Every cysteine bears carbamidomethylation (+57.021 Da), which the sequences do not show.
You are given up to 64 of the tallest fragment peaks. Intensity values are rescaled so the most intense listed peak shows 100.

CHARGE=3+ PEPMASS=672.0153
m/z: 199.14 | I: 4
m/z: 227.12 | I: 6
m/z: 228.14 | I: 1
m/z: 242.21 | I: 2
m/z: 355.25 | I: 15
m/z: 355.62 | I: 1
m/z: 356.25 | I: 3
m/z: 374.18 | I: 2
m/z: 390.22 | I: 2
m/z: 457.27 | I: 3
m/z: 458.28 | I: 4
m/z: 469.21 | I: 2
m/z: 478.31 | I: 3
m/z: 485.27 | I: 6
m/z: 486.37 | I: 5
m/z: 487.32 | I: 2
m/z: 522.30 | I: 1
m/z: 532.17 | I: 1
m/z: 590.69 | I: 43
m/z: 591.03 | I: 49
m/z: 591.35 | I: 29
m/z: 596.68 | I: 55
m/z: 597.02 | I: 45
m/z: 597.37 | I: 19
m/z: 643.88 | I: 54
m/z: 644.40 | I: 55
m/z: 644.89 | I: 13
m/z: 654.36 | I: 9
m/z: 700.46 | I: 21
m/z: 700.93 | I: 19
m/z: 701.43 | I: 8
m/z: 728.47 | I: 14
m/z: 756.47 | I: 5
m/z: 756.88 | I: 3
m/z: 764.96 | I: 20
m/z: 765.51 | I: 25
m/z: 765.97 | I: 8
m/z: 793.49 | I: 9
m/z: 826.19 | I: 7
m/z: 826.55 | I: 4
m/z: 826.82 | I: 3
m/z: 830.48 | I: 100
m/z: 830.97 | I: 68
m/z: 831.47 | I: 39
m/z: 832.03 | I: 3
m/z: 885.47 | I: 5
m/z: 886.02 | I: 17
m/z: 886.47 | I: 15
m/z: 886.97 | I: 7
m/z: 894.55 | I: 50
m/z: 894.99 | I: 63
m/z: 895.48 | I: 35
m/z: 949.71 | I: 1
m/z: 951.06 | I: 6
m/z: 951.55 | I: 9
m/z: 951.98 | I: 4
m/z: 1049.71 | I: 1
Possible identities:
1) ILQMEIPFSHAEIDAATK (0.99)
Calculated monoisotopic mass: 2013.0241 Da
Bonds covered: 7 of 17
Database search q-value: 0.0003
From protein: Branched-chain-amino-acid aminotransferase (ilvE, A0A1E7YWG9)
Protein positions: 68-85
Protein's organism: Acidithiobacillus caldus
Measured neutral mass: 2013.024 Da
Assigned peaks:
- a2, 199.14
- b2, 227.12
- b3, 355.25
- y4, 390.22
- a4, 458.28
- y9++, 478.31
- y16+++, 596.68
- b5-H2O, 597.37
- y12++, 643.88
- y13++ or a6, 700.46
- b6, 728.47
- y14++, 764.96
- y15++, 830.48
- y16-H2O++, 885.47
- y16++, 894.55
- y17++, 951.06

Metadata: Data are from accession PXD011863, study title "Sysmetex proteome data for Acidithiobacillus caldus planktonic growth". Sample species: Acidithiobacillus caldus. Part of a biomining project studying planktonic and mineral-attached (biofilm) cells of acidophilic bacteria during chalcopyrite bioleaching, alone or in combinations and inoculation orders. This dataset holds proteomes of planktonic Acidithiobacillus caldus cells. Conditions of this sample: material: planktonic cells. Enzyme used for proteolysis: trypsin. Data were collected on LTQ Orbitrap Elite. Expect fragment mass errors of up to 0.5 m/z.